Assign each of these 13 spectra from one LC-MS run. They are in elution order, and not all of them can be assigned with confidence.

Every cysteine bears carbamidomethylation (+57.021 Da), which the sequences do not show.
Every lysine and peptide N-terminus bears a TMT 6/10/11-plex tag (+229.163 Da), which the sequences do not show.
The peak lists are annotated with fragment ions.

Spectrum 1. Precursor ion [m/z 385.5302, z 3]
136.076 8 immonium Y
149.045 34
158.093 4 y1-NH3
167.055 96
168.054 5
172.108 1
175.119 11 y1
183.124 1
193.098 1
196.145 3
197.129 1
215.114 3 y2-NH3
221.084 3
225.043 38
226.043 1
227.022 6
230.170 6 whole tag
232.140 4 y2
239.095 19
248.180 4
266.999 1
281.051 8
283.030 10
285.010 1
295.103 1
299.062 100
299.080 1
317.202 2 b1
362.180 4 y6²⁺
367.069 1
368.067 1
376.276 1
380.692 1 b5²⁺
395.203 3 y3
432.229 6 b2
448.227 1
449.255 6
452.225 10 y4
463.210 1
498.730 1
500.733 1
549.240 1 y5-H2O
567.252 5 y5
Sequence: SDRDGYGR [90%]
Modified residues: only the fixed ones | Molecular formula: C44[13C]4H76N15[15N]O17 | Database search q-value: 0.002

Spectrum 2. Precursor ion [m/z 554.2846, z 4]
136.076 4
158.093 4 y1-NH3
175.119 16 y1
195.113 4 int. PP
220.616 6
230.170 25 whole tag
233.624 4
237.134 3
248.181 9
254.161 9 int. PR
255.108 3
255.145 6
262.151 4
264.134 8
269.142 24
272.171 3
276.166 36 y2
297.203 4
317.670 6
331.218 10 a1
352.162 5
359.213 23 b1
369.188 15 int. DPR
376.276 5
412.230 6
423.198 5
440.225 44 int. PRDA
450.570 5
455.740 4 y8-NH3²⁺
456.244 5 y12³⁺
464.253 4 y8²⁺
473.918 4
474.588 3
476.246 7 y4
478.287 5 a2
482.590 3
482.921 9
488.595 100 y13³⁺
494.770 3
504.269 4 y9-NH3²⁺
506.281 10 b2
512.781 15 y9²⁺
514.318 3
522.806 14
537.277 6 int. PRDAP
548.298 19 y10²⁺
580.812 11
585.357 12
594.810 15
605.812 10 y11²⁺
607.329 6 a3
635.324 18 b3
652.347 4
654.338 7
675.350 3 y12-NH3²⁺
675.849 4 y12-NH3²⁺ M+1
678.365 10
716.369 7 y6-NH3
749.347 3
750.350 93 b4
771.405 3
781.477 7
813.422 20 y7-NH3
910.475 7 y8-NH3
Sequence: EFEDPRDAPPPTRAETR selected as M+1 [99%]
Modified residues: only the fixed ones | Molecular formula: C92[13C]4H150N27[15N]O32 | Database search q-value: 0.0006

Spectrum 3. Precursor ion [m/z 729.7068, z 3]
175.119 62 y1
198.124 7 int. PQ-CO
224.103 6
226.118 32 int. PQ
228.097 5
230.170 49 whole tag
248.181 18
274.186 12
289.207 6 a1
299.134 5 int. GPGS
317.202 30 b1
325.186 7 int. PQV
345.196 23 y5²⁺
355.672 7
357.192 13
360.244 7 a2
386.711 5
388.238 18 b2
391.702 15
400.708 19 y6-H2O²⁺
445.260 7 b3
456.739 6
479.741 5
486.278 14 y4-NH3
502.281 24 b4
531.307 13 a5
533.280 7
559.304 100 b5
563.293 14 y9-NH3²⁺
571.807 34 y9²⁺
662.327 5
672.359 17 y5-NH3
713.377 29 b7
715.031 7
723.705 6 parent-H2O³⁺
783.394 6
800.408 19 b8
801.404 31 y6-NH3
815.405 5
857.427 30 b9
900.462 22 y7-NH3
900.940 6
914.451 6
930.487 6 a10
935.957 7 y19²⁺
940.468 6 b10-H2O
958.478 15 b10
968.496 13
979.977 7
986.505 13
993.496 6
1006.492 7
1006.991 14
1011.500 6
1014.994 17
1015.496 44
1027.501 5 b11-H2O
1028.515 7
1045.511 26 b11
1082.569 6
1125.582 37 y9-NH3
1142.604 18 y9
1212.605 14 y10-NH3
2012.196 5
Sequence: SAGGGPGSGTSPQVEWTARR [99%]
Modified residues: only the fixed ones | Molecular formula: C89[13C]4H148N29[15N]O31 | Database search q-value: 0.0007

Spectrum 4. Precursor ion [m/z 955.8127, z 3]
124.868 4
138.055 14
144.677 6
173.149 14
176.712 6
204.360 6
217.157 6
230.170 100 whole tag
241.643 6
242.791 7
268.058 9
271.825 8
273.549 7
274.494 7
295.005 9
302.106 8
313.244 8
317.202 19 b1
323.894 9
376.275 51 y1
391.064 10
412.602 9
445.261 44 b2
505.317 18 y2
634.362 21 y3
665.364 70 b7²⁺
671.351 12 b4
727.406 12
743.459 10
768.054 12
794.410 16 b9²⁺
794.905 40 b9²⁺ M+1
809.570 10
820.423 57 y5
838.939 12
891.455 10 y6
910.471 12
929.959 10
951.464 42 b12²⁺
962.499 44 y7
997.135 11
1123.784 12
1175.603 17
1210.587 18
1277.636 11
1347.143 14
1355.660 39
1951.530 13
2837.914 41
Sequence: SQPEKWDEEAQDAAGEEEK selected as M+2 [99%]
Modified residues: only the fixed ones | Molecular formula: C114[13C]12H194N27[15N]3O45 | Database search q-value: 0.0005

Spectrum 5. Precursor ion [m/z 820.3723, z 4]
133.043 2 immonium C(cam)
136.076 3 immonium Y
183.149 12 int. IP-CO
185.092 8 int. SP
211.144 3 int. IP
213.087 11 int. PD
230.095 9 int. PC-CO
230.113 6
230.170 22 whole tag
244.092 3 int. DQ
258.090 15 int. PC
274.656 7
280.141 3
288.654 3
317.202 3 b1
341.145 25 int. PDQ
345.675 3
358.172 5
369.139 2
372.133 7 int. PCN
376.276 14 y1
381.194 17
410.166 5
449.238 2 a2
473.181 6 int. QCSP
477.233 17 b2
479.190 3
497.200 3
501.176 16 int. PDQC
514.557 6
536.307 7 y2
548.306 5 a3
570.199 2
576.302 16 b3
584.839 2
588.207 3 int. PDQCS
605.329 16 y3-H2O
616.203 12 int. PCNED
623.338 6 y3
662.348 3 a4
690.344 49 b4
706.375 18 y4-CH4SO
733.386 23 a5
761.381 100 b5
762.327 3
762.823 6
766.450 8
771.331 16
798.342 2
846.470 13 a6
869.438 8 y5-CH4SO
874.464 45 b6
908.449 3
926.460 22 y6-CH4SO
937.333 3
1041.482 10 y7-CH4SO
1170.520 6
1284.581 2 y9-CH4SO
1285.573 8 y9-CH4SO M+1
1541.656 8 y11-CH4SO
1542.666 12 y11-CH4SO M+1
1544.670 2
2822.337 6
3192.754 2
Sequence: SCVNAIPDQCSPLPCNEDGYM(ox)SCK selected as M+2 [70%] / SCVNAIP(ox)DQCSPLPCNEDGYMSCK selected as M+2 [5%] / SCVNAIPDQCSP(ox)LPCNEDGYMSCK selected as M+2 [5%] / SCVNAIPDQCSPLP(ox)CNEDGYMSCK selected as M+2 [5%]
The site of the modification is ambiguous.

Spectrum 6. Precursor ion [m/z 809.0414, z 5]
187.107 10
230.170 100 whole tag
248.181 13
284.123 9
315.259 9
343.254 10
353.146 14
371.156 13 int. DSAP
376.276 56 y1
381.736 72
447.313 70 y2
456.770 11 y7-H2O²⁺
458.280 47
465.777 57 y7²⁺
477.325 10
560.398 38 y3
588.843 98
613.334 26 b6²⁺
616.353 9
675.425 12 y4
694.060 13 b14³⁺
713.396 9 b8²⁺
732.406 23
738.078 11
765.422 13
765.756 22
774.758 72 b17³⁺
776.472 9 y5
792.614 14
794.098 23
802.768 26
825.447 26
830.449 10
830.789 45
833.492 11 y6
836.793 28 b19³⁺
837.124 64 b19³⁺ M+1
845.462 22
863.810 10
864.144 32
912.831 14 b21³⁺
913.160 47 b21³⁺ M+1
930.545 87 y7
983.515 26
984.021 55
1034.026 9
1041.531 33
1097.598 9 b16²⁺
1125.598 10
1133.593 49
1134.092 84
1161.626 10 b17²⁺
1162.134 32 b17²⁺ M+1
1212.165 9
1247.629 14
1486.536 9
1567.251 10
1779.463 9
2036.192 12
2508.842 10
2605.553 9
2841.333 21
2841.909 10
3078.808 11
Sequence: KNHEEEISTLRGQVGGQVSVEVDSAPGTDLAK selected as M+3 [85%]
Modified residues: only the fixed ones | Molecular formula: C164[13C]12H292N45[15N]3O59 | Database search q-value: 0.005

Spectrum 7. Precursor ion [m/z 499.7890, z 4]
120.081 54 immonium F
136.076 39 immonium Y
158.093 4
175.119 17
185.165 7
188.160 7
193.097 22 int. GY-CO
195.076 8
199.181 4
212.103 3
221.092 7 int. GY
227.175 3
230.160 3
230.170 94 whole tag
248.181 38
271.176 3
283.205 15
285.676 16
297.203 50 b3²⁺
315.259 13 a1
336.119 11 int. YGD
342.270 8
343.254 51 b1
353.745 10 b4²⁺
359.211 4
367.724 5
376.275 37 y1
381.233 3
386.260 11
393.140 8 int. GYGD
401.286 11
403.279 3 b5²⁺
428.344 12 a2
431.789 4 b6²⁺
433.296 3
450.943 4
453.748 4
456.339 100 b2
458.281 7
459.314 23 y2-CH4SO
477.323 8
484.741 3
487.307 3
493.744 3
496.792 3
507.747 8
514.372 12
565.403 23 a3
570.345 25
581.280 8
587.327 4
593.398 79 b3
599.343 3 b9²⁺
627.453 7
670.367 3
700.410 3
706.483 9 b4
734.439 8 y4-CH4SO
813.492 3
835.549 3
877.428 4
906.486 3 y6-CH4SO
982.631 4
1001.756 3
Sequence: LLHIVGYGDFQM(ox)K selected as M+1 [90%]
Modified residues: oxidation on M12 | Molecular formula: C87[13C]8H149N19[15N]2O23S | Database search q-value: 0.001

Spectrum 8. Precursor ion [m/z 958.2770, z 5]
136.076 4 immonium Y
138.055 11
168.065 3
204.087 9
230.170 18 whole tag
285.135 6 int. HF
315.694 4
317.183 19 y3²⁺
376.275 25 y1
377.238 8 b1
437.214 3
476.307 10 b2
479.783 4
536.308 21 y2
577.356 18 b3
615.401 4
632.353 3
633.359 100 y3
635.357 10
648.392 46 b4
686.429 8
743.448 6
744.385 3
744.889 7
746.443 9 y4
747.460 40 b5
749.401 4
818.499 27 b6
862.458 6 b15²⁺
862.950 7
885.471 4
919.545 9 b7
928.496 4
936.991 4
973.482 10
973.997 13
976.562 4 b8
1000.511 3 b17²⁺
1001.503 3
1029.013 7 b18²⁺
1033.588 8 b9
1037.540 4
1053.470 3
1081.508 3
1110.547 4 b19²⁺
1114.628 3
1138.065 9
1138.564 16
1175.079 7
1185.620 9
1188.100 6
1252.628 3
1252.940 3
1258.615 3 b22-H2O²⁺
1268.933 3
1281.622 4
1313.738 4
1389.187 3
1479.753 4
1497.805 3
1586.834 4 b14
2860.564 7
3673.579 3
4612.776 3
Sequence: FVTAVATGGPDNQVHFEGYQVSNQCM(ox)ALVRDECLLPCK selected as M+2 [70%] / FVTAVATGGPDNQVHFEGYQ(deam)VSNQCM(ox)ALVRDECLLPCK selected as M+1 [10%] / FVTAVATGGPDNQVHFEGYQVSN(deam)QCM(ox)ALVRDECLLPCK selected as M+1 [5%]
Either deamidation, or the instrument picked a heavier isotope.

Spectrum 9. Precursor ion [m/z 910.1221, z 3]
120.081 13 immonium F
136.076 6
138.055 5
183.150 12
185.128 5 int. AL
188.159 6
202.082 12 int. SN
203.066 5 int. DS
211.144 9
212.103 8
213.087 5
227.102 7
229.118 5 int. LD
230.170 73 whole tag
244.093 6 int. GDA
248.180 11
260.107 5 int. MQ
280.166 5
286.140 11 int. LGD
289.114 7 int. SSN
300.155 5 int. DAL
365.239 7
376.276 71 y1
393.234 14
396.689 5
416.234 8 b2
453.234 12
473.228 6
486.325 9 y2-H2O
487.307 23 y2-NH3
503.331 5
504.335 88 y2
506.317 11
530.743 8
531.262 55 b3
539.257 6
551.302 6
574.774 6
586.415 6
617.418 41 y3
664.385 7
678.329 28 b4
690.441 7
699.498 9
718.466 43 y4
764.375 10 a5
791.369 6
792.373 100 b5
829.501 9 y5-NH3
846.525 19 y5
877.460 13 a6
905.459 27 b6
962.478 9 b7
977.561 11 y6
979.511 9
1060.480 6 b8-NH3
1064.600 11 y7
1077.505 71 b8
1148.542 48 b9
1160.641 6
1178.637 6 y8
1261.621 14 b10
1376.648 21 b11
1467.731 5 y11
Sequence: GEDFNLGDALDSSNSMQTIQK [99%]
Modified residues: only the fixed ones | Molecular formula: C109[13C]8H188N28[15N]2O42S | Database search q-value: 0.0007

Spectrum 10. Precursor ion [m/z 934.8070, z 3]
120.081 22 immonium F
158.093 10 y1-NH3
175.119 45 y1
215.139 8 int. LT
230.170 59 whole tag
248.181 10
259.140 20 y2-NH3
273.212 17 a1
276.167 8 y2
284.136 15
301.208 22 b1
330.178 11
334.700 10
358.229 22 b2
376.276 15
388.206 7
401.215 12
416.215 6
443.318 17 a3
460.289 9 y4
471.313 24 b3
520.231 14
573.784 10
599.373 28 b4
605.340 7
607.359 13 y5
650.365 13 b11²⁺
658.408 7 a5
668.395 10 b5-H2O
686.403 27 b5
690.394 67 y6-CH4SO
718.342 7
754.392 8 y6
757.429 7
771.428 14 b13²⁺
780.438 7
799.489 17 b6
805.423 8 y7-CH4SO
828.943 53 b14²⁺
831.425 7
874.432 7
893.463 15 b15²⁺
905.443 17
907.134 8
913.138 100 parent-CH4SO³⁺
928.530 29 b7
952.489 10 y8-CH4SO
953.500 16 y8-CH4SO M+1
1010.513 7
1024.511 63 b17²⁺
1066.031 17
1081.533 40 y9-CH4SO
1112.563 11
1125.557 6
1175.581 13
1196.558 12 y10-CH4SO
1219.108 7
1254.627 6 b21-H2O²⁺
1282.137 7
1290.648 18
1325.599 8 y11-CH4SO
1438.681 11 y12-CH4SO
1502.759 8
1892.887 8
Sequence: AGLQSLEASGRLEDEFDM(ox)FALTR selected as M+1 [99%]
Modified residues: oxidation on M18 | Molecular formula: C118[13C]4H194N31[15N]O41S | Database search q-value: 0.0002

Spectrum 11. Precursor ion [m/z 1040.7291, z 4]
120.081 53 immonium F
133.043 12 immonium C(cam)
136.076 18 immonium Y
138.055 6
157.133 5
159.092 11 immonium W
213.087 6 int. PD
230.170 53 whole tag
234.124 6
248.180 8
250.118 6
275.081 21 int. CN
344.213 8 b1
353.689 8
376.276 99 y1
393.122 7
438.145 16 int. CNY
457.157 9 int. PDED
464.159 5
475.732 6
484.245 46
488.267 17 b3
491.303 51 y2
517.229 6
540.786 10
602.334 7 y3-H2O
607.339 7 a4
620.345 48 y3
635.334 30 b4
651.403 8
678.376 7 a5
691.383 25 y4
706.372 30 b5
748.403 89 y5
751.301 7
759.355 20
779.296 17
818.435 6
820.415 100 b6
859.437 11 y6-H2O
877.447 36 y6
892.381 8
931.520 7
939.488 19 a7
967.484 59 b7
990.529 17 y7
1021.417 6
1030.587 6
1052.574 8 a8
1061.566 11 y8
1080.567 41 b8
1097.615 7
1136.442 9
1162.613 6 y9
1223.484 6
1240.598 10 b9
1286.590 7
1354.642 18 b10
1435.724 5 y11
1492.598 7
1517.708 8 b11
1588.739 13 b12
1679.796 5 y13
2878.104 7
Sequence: NGSFANFLCNYAPDEDQGHLEDSWTALEGAEDK selected as M+1 [75%] / NGSFANFLCNYAPDEDQ(deam)GHLEDSWTALEGAEDK [20%]
Either deamidation, or the instrument picked a heavier isotope.

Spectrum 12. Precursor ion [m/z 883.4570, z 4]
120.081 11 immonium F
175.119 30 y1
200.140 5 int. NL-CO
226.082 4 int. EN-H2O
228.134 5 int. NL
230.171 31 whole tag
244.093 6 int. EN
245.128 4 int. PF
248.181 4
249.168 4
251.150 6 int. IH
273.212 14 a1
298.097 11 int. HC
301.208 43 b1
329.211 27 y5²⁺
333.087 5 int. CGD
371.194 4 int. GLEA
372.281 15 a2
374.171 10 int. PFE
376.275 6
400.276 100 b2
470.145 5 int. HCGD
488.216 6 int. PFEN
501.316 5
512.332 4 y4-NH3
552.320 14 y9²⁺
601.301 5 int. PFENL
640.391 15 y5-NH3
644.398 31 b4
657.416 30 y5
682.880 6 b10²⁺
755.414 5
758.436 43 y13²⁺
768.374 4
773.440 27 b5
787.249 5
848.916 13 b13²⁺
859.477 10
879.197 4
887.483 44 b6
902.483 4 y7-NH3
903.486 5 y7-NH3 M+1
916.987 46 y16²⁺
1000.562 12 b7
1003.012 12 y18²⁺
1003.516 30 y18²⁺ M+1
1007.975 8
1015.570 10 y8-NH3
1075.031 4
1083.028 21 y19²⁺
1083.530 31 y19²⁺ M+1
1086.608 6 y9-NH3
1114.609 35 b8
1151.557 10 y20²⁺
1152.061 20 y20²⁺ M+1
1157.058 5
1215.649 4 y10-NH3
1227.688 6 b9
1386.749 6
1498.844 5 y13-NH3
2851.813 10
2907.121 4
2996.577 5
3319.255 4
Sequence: AVPFENLNIHCGDAMDLGLEAIFDQVVRR selected as M+2 [99%]
Modified residues: only the fixed ones | Molecular formula: C152[13C]4H247N42[15N]O46S2 | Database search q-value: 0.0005

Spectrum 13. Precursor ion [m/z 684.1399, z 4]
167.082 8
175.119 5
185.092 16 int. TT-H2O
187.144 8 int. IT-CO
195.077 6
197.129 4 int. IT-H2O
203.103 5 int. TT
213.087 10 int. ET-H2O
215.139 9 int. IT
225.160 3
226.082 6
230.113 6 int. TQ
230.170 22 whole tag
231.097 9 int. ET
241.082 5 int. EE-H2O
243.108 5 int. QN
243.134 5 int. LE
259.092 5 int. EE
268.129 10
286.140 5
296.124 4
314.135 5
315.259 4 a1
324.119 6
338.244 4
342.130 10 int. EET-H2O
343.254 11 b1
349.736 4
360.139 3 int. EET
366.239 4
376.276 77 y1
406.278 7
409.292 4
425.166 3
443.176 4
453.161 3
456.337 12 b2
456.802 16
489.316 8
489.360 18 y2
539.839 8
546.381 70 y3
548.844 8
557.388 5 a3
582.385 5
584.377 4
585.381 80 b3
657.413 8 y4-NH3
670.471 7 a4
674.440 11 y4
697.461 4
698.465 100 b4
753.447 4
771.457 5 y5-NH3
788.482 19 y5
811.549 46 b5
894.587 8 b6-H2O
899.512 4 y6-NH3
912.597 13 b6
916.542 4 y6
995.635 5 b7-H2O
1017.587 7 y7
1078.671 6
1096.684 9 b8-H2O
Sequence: LLEIITTTIEETETQNQGIK selected as M+1 [99%]
Modified residues: only the fixed ones | Molecular formula: C114[13C]8H208N26[15N]2O41 | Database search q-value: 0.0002

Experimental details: Source species: Homo sapiens. Experimental condition: material: lung tissue; clinical group: never-smoker lung adenocarcinoma without EGFR or ALK alteration; extract: tryptic peptides, high-pH reversed-phase fraction, global proteome; fraction: 6. The proteins had been digested by trypsin. Mass spectrometer: Q Exactive. Fragmentation method: HCD.